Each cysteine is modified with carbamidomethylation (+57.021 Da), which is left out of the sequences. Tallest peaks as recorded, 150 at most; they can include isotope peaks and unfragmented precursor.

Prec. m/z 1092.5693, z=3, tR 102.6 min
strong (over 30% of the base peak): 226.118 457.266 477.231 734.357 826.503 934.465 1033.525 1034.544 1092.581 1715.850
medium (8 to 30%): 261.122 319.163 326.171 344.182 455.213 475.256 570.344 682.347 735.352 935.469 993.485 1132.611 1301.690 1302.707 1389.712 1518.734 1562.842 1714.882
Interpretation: LTELLKQPQYSPYPVEEQVVSIWAGTN[Deamidated]GK (95%)
Modifications: deamidation on N27
Molecular formula: C150H231N35O47
Share of listed intensity explained: 78%
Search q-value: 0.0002
Observed mass: 3274.686 Da
Order taken from the database: L1-E3, K6-Q7, P8-S11, P12-Y13, P14-V15, E17-Q18, S21-I22, W23-A24, G25-T26, N27-K29
Labelled peaks: internal-QP 226.118 | internal-PY 261.122 | y3 319.163 | b3-H2O 326.171 | b3 344.182 | internal-PVEE 455.213 | b4 457.266 | y5 477.231 | b5 570.344 | internal-PVEEQV 682.347 | y7 734.357 | b7 826.503 | y9 934.465 | y9 M+1 935.469 | y10 1033.525 | y11 1132.611 | b11 1301.690 | y13 1389.712 | y14 1518.734 | y16 1714.882

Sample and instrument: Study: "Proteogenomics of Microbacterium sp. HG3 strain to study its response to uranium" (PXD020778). The sample originates from Microbacterium sp. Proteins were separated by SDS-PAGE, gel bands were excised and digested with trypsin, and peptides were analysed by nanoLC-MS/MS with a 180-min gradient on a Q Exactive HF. Sample conditions: strain: HG3. For digestion, trypsin was used. Measured on Q Exactive HF.